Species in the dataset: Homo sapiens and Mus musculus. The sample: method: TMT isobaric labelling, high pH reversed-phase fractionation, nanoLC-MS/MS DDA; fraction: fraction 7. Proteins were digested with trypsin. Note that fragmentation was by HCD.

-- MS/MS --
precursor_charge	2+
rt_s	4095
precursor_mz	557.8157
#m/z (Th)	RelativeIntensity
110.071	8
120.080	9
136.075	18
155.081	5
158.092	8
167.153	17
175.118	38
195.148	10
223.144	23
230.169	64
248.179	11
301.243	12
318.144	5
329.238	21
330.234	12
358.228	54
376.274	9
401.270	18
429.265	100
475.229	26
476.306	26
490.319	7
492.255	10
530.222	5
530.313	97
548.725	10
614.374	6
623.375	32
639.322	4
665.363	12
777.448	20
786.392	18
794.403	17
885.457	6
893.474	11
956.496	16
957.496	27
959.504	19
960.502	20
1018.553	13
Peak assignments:
| m/z | ion |
|---|---|
| 230.169 | intact tag |
| 175.118 | y1 |
| 623.375 | b3 |
| 476.306 | b2 |
| 475.229 | y4-NH3 |
| 329.238 | b1 |
| 777.448 | b5 |
| 136.075 | imm Y |
| 786.392 | y6 |
| 301.243 | a1 |
| 492.255 | y4 |
| 120.080 | imm F |
| 158.092 | y1-NH3 |
| 318.144 | internal PGY |
| 639.322 | y5 |
Ranking: {"[+229.1629]-VFFPGYR": "confident, 98%"}
Precursor error: -0.5 ppm | Matched intensity: 37% | Measured neutral mass: 1113.617 Da | Order taken from the database: P4-G5